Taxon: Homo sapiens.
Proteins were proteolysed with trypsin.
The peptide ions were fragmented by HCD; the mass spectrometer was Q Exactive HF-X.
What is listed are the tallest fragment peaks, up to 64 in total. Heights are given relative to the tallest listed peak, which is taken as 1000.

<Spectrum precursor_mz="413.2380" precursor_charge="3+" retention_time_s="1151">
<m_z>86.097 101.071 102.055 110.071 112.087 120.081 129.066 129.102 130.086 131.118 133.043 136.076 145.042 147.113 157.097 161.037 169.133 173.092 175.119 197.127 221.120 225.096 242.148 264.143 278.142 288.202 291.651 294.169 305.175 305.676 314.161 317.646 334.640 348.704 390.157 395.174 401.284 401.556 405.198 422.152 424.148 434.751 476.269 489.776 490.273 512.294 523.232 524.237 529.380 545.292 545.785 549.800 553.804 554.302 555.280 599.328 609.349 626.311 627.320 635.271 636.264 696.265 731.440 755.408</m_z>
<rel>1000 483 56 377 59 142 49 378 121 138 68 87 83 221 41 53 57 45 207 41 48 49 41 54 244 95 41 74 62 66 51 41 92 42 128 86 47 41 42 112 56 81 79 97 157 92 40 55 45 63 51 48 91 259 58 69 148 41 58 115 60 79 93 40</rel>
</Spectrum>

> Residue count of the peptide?
The peptide is 10 residues long.

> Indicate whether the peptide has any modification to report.
No, nothing to report.

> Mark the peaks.
- L/I immonium, 86.097
- Q immonium, 101.071
- H immonium, 110.071
- R-NH3 immonium, 112.087
- y1+, 175.119
- b2+, 242.148
- y2+, 288.202
- y3+, 401.284
- y7++, 434.751
- y8-H2O++, 489.776
- y8-NH3++, 490.273
- y4+, 529.380
- y9-H2O++, 553.804
- y9-NH3++, 554.302
- y6+, 731.440

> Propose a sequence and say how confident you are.
LQQHSDKIIR, 0.99